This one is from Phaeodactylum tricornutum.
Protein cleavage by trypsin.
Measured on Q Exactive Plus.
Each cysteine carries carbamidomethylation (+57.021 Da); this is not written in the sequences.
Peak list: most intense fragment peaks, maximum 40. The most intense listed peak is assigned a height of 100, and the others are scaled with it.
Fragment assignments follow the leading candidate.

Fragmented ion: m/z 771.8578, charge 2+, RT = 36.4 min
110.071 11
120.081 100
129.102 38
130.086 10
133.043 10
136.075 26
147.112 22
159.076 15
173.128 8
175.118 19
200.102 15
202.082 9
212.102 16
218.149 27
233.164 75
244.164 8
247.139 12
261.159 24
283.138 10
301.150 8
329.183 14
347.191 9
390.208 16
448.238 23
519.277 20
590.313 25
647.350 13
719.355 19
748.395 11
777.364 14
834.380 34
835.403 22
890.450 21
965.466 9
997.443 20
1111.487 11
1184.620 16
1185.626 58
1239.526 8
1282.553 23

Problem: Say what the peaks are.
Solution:
y1	147.11
y2	218.15
y3	347.19
y4	448.24
y5	519.28
y6	590.31
y7	719.36
y8	834.38
y9	997.44
y10	1111.49
y12	1282.55
b2	261.16
y1-H2O	129.10
y1-NH3	130.09
y3-H2O	329.18
a2	233.16
imm. F	120.08
imm. Y	136.08

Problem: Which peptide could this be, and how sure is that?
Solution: LFGNNYDEAATEAK (0.99)

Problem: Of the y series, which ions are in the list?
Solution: y1, y2, y3, y4, y5, y6, y7, y8, y9, y10 and y12.

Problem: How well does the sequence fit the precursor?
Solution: Error in ppm: +0.8 (calculated m/z 771.8572).

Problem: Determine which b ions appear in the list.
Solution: b2.